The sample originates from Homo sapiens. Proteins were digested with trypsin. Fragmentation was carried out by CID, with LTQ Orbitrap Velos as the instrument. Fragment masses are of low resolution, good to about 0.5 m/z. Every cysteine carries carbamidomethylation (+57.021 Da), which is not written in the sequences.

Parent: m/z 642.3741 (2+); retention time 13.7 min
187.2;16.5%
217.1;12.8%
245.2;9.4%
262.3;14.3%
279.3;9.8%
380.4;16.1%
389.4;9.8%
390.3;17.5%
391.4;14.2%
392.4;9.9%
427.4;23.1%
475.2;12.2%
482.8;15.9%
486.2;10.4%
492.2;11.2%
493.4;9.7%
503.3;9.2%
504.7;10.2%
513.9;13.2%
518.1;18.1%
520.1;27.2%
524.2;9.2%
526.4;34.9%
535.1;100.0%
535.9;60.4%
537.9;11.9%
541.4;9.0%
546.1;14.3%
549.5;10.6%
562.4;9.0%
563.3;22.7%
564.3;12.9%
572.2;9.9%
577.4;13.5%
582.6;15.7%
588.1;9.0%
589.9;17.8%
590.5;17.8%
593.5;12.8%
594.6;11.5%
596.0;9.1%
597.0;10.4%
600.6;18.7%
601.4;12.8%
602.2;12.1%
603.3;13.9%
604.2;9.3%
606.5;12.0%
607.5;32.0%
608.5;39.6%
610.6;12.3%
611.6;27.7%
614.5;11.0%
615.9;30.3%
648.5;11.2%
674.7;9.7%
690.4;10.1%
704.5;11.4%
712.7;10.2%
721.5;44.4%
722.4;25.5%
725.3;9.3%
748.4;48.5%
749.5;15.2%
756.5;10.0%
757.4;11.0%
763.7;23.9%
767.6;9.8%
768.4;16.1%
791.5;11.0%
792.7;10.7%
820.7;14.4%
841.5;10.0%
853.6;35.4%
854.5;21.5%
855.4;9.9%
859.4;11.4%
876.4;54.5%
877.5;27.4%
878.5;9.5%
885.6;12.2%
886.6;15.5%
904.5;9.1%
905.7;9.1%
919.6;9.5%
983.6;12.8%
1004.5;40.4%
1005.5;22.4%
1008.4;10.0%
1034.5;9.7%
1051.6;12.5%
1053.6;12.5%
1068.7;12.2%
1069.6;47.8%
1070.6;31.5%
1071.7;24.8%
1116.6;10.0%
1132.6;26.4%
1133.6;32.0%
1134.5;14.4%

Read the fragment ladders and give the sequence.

Precursor neutral mass is 1282.734 Da (m/z 642.3741, charge state 2+).

y ions: C-terminus first, starting mass water plus a proton (19.018):
y2 279.3: +260.3 = a gap that may be E + M, or F + L/I, or L/I + M(+15.99), or P + Y (this step gives no order)
y(n) 607.5: +328.2 = unidentified residues
y(n) 721.5: +114.0 = N
y(n) 853.6: +132.1 = unidentified residues
y(n) 1069.6: +216.0 = a gap that may be D + T, or E + S (this step gives no order)
Between the last y ion and the whole peptide (MH+): 214.1 = a gap that may be D + V, or L/I + T (this step gives no order)

With a proton (1.007) as the starting point, the b ladder from the N-terminus reads:
b(n) 563.3: +562.3 = unidentified residues
b(n) 791.5: +228.2 = a gap that may be D + L/I, or E + V, or M + P, or N + N (this step gives no order)
b(n) 904.5: +113.0 = L/I
b(n) 1133.6: +229.1 = a gap that may be D + N, or K/Q + T (this step gives no order)
From the end of the b ladder to the whole peptide (MH+, less water): 132.1 = unidentified residues

Between the cleavages of b 791.5 and y 607.5, by the precursor mass: 114.3 = N
Between the cleavages of b 904.5 and y 279.3, by the precursor mass: 100.9 = T
Between the cleavages of b 1133.6 and y 279.3, by the precursor mass: 128.2 = K/Q

Together the steps give [214.1 Da][216.0 Da][132.1 Da]NNLT(K/Q)[132.1 Da], with each open stretch written as its mass. L stands for leucine or isoleucine, which have the same mass.

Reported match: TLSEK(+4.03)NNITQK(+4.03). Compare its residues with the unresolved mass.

Gap 214.1 -> TL (214.132)
Gap 216.0 -> SE (216.075)
Gap 132.1 -> K(+4.03) (132.120)
Gap 132.1 -> K(+4.03) (132.120)
Total: 1282.733 Da calculated, 1282.734 Da from the precursor.

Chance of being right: 99%
Labelled peaks: 187.2 is a2, 279.3 is y2, 427.4 is y7^2, 563.3 is b5, 607.5 is y5, 721.5 is y6, 722.4 is y6+i, 791.5 is b7, 853.6 is y7, 854.5 is y7+i, 904.5 is b8, 1051.6 is y9-18, 1069.6 is y9, 1070.6 is y9+i, 1116.6 is b10-17, 1133.6 is b10, 1134.5 is b10+i